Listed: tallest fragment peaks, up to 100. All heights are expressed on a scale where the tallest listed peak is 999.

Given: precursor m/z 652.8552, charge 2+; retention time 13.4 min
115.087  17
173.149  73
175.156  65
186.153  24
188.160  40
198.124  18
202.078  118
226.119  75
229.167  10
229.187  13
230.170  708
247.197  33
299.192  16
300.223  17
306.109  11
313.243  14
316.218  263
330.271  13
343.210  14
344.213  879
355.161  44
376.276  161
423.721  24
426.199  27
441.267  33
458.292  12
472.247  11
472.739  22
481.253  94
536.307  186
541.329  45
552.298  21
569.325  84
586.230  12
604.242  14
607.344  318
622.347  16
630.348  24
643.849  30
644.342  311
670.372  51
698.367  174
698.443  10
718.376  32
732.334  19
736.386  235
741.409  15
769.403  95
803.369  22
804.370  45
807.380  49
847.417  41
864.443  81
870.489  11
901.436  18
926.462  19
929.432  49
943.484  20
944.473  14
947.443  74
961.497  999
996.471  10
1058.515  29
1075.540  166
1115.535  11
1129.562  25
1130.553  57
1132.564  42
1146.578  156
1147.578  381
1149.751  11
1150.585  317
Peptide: (tmt)-NPQEAC(cam)K(tmt)
Confidence: almost certain
Alternatives: none found
Molecular formula: C49[13C]8H95N13[15N]2O17S
Calculated monoisotopic mass: 1303.6960 Da
Intensity explained: 72%
Bond coverage: 6 of 6
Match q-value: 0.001
Precursor neutral mass: 1303.696 Da
Stretches of unproven order: none
What each peak is: y6 961.50; b1 344.21; cleaved tag 230.17; y3 607.34; precursor-NH3++ 644.34; a1 316.22; y4 736.39; y2 536.31; b4 698.37; y1 376.28; b5 769.40; y6++ 481.25; b3 569.33; y5 864.44; int. PQ 226.12; a4 670.37; b6 929.43; a3 541.33; int. PQE 355.16; y5-NH3 847.42; b2 441.27; y4-H2O 718.38; precursor-H2O++ 643.85; int. PQEA 426.20; y5-H2O++ 423.72; y6-NH3++ 472.74; b3-NH3 552.30; y6-H2O 943.48; a6 901.44; int. PQ-CO 198.12; a5 741.41; y6-NH3 944.47; int. PQEAC(cam) 586.23; y6-H2O++ 472.25

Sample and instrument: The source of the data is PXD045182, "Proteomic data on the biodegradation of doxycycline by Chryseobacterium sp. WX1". The sample was prepared from Chryseobacterium sp. P567. Experimental condition: strain: WX1; material: cells; time: 24 h; medium: doxycycline degradation medium. Enzyme: trypsin. Instrument: Orbitrap Exploris 480 (fragmentation by HCD).